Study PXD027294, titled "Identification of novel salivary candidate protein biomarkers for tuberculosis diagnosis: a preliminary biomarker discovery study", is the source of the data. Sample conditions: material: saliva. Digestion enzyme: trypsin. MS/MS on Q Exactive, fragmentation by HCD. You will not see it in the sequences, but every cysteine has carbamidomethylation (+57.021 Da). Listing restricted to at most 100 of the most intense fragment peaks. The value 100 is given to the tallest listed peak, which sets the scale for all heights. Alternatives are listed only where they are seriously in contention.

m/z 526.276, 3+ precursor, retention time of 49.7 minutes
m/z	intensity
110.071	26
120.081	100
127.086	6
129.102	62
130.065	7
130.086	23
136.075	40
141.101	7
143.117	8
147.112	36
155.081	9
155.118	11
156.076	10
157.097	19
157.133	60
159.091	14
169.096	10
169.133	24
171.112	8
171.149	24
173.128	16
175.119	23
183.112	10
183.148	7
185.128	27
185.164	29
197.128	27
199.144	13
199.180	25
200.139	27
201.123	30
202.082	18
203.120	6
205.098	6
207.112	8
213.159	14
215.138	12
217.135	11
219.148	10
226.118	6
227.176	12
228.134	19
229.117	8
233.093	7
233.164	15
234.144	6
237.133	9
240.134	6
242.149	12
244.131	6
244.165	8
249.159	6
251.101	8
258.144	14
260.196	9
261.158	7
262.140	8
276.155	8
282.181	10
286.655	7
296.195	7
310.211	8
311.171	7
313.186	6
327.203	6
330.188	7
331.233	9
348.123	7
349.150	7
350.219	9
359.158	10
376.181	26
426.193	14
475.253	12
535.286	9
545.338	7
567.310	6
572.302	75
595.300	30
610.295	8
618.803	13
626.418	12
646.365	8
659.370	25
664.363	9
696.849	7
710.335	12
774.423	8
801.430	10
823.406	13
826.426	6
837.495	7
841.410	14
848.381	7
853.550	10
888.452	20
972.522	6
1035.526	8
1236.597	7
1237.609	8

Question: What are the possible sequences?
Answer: ALGVSNFSHFQIEK (99%)

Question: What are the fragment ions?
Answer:
- y1, 147.112
- y2, 276.155
- y5, 664.363
- y6, 801.430
- y7, 888.452
- y8, 1035.526
- y10, 1236.597
- y10++, 618.803
- y12++, 696.849
- b2, 185.128
- b3, 242.149
- y1-H2O, 129.102
- y1-NH3, 130.086
- y2-H2O, 258.144
- y10-NH3++, 610.295
- a2, 157.133
- int(GVS-H2O), 226.118
- int(GVS), 244.131
- int(SNF), 349.150
- immonium H, 110.071
- immonium F, 120.081
- y10 M+1, 1237.609